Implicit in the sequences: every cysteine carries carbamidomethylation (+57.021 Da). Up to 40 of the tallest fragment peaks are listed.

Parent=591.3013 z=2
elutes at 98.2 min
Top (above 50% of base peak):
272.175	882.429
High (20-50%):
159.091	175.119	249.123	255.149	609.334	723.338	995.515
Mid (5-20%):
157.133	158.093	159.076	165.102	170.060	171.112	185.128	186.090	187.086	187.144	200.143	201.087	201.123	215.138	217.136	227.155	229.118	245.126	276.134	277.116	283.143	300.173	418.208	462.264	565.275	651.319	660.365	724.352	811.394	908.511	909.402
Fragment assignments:
175.12,y1
462.26,y4
609.33,y5
811.39,y7
882.43,y8
995.52,y9
300.17,b2
158.09,y1-NH3
245.13,y2-NH3
272.18,a2
157.13,internal-IA-CO
159.08,internal-AS
185.13,internal-IA
201.12,internal-SL
159.09,immonium W
Top candidate: WIASDFSLSR (confidence 0.99)
Calculated monoisotopic mass: 1180.5877 Da
Error: +0.3 ppm
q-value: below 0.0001
Protein: PolyA polymerase family protein (SPO0026, Q5LWH5)
Position in protein: 367-376
Taxon: Ruegeria pomeroyi
Observed mass: 1180.588 Da
Order not shown by the fragments: S4-D5, S7-S9
Likely also present: AAFQMLAQGEGTFQDR, 3+, precursor 590.61. Ions: b4 418.21, y4 565.28, y6 723.34, y8 909.40

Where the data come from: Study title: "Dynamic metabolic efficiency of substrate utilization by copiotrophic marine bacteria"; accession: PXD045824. Species listed for the study: Alteromonas macleodii and Ruegeria pomeroyi DSS-3. Sample conditions: strain: DSS-3; material: cells; medium: acetate. The protease here was trypsin. Instrument | Orbitrap Fusion.